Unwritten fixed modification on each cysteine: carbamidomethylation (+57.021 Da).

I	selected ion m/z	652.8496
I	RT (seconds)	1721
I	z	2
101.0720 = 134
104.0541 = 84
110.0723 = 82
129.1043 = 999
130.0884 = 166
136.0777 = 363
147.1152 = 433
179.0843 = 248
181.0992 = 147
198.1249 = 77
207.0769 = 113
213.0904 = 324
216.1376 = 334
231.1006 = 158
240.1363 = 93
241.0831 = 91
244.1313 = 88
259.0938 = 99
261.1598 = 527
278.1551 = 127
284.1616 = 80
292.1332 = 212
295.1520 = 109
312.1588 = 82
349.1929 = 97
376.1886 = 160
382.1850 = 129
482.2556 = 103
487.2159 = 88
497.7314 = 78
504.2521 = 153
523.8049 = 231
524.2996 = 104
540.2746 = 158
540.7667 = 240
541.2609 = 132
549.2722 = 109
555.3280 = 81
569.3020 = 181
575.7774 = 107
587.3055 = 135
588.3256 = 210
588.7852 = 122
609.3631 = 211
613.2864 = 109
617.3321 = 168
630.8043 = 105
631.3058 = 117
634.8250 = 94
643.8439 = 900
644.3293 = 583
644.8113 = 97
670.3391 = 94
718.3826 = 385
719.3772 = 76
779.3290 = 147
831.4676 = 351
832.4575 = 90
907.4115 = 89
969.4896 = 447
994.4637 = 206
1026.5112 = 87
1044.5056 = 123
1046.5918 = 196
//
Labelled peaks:
* 129.10 = y1-H2O
* 643.84 = prec-H2O++
* 644.33 = prec-NH3++
* 261.16 = y2
* 147.12 = y1
* 718.38 = y6
* 831.47 = y7
* 216.14 = int SK
* 523.80 = y9++
* 588.33 = y10++
* 1046.59 = y9
* 569.30 = b5-H2O
* 617.33 = y5
* 130.09 = y1-NH3
* 376.19 = y3
* 231.10 = a2
* 504.25 = y4
* 587.31 = b5
* 101.07 = imm Q
* 259.09 = b2
* 670.34 = b6-H2O
* 241.08 = b2-H2O
* 487.22 = y4-NH3
* 244.13 = y2-NH3
* 1026.51 = b9-H2O
* 198.12 = int SK-H2O
Candidate: EESKLTLQDNK (0.99)
PTMs: none; Chemical formula: C54H93N15O22; Precursor error: +17.4 ppm; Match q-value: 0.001

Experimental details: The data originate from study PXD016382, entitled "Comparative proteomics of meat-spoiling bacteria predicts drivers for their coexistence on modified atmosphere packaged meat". Recorded for this sample: material: bacterial cells; medium: meat simulation medium; time: exponential growth phase. The digesting enzyme was trypsin. How were the spectra acquired? On Q Exactive HF-X, using HCD.